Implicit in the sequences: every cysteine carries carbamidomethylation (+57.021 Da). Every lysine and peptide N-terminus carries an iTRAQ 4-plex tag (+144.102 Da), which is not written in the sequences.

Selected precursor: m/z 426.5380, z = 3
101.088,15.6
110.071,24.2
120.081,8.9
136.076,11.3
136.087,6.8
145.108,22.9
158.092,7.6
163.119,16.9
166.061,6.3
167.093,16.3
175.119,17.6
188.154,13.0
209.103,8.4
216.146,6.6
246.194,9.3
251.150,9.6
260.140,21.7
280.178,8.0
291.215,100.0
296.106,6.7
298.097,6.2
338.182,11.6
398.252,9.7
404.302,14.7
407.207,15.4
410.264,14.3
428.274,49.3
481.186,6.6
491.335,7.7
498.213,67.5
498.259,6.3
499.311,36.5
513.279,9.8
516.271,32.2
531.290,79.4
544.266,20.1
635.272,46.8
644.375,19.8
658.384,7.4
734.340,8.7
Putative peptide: DFHVHCYR
Reliability: confident
PTMs: only the fixed ones
Formula: C54[13C]3H80N17[15N]O14S
Precursor mass error: +2.2 ppm
Intensity explained: 37%
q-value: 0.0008
Protein: Lipoma-preferred partner (LPP, Q93052)
Protein positions: 561-568
Organism: Homo sapiens
Observed mass: 1276.592 Da
Interpreted peaks:
101.088,15.6 = ?
110.071,24.2 = imm(H)
120.081,8.9 = imm(F)
136.076,11.3 = imm(Y)
136.087,6.8 = ?
145.108,22.9 = cleaved tag
158.092,7.6 = y1-NH3
163.119,16.9 = ?
166.061,6.3 = ?
167.093,16.3 = ?
175.119,17.6 = y1
188.154,13.0 = ?
209.103,8.4 = ?
216.146,6.6 = ?
246.194,9.3 = ?
251.150,9.6 = ?
260.140,21.7 = ?
280.178,8.0 = ?
291.215,100.0 = ?
296.106,6.7 = ?
298.097,6.2 = ?
338.182,11.6 = y2
398.252,9.7 = ?
404.302,14.7 = ?
407.207,15.4 = b2
410.264,14.3 = ?
428.274,49.3 = ?
481.186,6.6 = y3-NH3
491.335,7.7 = ?
498.213,67.5 = y3
498.259,6.3 = ?
499.311,36.5 = ?
513.279,9.8 = ?
516.271,32.2 = a3
531.290,79.4 = ?
544.266,20.1 = b3
635.272,46.8 = y4
644.375,19.8 = ?
658.384,7.4 = ?
734.340,8.7 = y5

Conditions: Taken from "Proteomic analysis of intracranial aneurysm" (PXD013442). Source species: Homo sapiens. Sample conditions: material: brain vessel tissue; groups in itraq mix: control and three intracranial aneurysm subgroups (pooled). Digestion protease: trypsin. Fragment spectra were generated by HCD and measured on LTQ Orbitrap.